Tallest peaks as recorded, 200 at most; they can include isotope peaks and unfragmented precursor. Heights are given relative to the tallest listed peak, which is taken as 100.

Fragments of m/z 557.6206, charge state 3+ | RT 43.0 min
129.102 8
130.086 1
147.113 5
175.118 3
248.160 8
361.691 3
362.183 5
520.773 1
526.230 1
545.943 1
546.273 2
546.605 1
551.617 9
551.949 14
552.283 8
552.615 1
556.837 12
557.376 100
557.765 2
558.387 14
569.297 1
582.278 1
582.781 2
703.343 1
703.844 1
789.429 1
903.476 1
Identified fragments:
| m/z | ion |
|---|---|
| 147.113 | y1 |
| 248.160 | y2 |
| 789.429 | y7 |
| 903.476 | y8 |
| 520.773 | y9^2+ |
| 569.297 | y10^2+ |
| 129.102 | y1-H2O |
| 130.086 | y1-NH3 |
| 526.230 | b9-NH3^2+ |
| 582.278 | b10-H2O^2+ |
| 703.343 | b12-H2O^2+ |
| 703.844 | b12-NH3^2+ |
| 551.617 | parent-H2O^3+ |
| 551.949 | parent-NH3^3+ |
| 552.283 | parent-NH3^3+ iso1 |
| 552.615 | parent-NH3^3+ iso2 |
Proposed sequence: QYKNPHNGEIIETK - highly likely
Modifications: none | Theoretical neutral mass: 1669.8424 Da | Intensity explained: 30% | Backbone bonds with an ion: 6 of 13 | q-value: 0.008 | Source protein: Transcriptional regulator MvaT, P16 subunit (PP_3693, Q88GM8) | Position in protein: 83-96 | Protein's organism: Pseudomonas putida | Residues the ladder does not order: Q1-N4, G8-E12

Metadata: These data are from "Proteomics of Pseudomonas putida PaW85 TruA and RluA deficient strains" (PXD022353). Sampled organism(s): Pseudomonas putida KT2440. Recorded for this sample: strain: PaW85 (KT2440 isogenic); material: whole cells; genotype: rluA deletion; medium: M9 glucose + casamino acids; time: mid-log phase. Protease: trypsin. Analysis was carried out on LTQ Orbitrap XL.